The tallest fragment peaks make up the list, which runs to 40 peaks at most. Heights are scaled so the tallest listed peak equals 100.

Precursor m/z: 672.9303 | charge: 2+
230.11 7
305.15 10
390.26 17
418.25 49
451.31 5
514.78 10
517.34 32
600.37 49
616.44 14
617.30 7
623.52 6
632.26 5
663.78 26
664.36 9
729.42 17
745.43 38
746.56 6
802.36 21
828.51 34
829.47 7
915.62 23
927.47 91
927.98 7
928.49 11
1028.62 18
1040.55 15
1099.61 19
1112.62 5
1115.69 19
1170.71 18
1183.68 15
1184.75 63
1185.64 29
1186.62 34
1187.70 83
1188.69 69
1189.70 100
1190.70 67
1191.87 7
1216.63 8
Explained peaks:
390.26: a1
418.25: b1
517.34: b2
600.37: y6
616.44: b3
617.30: b3 M+1
663.78: parent-H2O^2+
729.42: y7
745.43: b4
746.56: b4 M+1
802.36: b5
828.51: y8
829.47: y8 M+1
915.62: b6
927.47: y9
1028.62: b7
1099.61: b8
1170.71: b9
Plausible peptides:
1. [+304.2071]-LVVEGLLAAR [high, 99%]
PTMs: a TMTpro tag on the N-terminus
Monoisotopic mass: 1343.8461 Da
Precursor error: -0.1 ppm
Explained intensity: 45%
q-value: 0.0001
From protein: NADPH:quinone oxidoreductase 2 (KY5_4741c, A0A291QDH8)
Neutral mass: 1343.846 Da
Stretches of unproven order: none

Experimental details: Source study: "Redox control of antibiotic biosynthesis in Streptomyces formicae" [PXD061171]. Origin (species): Streptomyces formicae. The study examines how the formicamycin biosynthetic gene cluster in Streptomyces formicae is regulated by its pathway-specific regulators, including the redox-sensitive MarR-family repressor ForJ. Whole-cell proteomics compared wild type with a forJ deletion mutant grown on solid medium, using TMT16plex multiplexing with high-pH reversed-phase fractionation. Protease used: trypsin. The fragmentation method was CID, and the measurements were made on Orbitrap Eclipse. MS2 resolution: low (0.5 m/z tolerance).